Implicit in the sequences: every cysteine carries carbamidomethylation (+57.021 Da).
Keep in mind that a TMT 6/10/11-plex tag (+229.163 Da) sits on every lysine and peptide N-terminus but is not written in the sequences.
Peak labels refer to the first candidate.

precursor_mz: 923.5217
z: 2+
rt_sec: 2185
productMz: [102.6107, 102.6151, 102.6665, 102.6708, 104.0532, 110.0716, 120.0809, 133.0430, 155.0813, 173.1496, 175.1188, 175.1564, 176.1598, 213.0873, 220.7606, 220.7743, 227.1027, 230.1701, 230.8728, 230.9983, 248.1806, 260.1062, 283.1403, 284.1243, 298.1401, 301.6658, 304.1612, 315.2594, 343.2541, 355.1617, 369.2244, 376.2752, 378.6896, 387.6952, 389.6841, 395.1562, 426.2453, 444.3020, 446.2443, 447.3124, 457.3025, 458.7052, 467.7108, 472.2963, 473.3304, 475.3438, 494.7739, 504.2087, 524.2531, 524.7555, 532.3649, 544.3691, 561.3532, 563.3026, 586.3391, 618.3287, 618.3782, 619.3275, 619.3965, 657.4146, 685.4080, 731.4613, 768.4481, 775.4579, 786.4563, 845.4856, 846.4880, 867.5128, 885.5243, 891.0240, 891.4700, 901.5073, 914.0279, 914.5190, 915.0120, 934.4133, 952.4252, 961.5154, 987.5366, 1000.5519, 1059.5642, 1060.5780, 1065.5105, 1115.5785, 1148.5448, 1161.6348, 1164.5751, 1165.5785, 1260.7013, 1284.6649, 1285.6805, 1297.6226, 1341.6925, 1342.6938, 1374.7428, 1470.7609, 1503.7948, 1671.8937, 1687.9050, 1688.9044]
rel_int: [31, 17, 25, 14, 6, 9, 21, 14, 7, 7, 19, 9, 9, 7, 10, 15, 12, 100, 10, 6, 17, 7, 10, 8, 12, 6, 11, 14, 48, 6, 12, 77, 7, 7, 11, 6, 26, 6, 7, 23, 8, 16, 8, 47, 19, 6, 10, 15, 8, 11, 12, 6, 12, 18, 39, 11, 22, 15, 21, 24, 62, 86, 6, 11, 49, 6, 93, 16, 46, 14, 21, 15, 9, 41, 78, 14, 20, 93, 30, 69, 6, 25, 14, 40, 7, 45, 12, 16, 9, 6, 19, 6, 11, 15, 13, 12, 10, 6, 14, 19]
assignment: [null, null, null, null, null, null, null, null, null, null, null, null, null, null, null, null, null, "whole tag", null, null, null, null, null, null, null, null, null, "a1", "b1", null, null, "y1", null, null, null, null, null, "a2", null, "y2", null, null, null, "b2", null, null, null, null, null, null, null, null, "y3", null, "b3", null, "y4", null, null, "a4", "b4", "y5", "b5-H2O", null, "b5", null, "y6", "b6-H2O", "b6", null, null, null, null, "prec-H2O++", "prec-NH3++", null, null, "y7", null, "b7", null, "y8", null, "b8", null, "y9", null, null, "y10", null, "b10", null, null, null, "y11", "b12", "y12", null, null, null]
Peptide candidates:
  LENVTVN[+0.9840]DLGNAK	99%
Mods: deamidation on N7 | Calculated monoisotopic mass: 1845.0249 Da | Backbone bonds with an ion: 12 of 12 | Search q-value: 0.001 | Taxon: Oceanidesulfovibrio marinus | Precursor neutral mass: 1845.029 Da | Residues whose order the peaks leave open: none

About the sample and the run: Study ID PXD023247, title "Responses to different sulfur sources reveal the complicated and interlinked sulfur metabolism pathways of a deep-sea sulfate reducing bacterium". The sample was sourced from Oceanidesulfovibrio marinus. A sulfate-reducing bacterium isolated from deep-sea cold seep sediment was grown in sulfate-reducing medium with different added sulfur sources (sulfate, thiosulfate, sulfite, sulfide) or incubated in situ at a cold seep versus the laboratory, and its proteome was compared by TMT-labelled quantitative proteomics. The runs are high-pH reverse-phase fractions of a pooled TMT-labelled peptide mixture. Recorded for this sample: run type: fraction series; strain: CS1; material: cells. Digestion of the proteins employed trypsin. The instrument in this experiment was Q Exactive Plus; ions were fragmented by HCD.